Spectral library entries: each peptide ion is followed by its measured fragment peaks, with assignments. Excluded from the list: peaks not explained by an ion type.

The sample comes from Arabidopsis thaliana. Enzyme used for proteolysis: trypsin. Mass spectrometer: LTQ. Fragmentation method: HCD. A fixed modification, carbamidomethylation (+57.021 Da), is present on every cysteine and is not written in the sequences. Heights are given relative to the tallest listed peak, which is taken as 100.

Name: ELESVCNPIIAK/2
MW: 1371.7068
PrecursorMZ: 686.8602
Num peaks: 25
102.055 33 a1+
129.102 24 y1-H2O+
130.086 12 y1-NH3+
133.041 7 immonium C(cam)
147.112 32 y1+
199.071 19 internal-ES-H2O
200.137 7 y2-H2O+
201.123 34 y2-NH3+
211.142 8 internal-PI
215.138 100 a2+
217.081 12 internal-ES
218.149 48 y2+
225.122 44 b2-H2O+
243.133 40 b2+
275.080 13 internal-CN
331.232 25 y3+
354.164 21 b3-H2O+
372.174 10 b3+
441.197 19 b4-H2O+
541.368 36 y5+
655.413 20 y6+
815.442 67 y7+
914.512 20 y8+
1001.543 36 y9+
1130.586 22 y10+
ID confidence: 0.99

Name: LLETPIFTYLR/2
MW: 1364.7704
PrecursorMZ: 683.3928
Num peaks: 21
102.055 5 immonium E
120.081 44 immonium F
136.076 11 immonium Y
175.119 14 y1+
183.149 20 internal-PI-CO
199.180 100 a2+
203.103 6 internal-ET-CO
211.145 13 internal-PI
213.087 10 internal-ET-H2O
215.139 14 internal-LE-CO
227.175 76 b2+
231.097 7 internal-ET
243.134 13 internal-LE
356.218 12 b3+
455.263 10 y7++
552.313 11 y4+
699.384 17 y5+
892.488 13 y7-NH3+
909.519 57 y7+
1121.609 6 y9-H2O+
1139.615 29 y9+
ID confidence: 0.99

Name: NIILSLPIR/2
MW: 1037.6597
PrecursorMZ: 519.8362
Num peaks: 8
175.119 15 y1+
200.139 100 a2+
228.134 53 b2+
341.218 13 b3+
368.229 10 y3-NH3+
585.372 32 y5+
698.456 45 y6+
811.542 56 y7+
ID confidence: 0.95

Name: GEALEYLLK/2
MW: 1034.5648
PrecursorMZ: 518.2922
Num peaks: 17
102.055 22 immonium E
129.102 81 y1-H2O+
130.086 21 y1-NH3+
136.076 47 immonium Y
147.113 49 y1+
159.076 78 a2+
187.071 100 b2+
258.108 31 b3+
260.196 31 y2+
314.170 10 internal-EAL
373.280 13 y3+
406.198 21 internal-LEY
477.232 19 internal-ALEY
536.344 20 y4+
665.386 30 y5+
778.470 20 y6+
849.505 41 y7+
ID confidence: 0.99

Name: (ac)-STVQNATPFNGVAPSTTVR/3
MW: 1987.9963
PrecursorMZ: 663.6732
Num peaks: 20
101.071 12 immonium Q
120.081 40 immonium F
175.119 25 y1+
213.087 44 b2-H2O+
228.134 22 internal-GVA
231.096 18 b2+
270.146 12 internal-ATP
302.171 12 a3+
312.155 36 b3-H2O+
330.165 29 b3+
330.687 34 y6++
359.168 14 internal-PFN
416.192 17 internal-PFNG
563.319 13 y5+
643.304 16 b6+
660.367 100 y6+
731.403 74 y7+
887.497 17 y9+
1001.532 13 y10+
1245.660 16 y12+
ID confidence: 0.99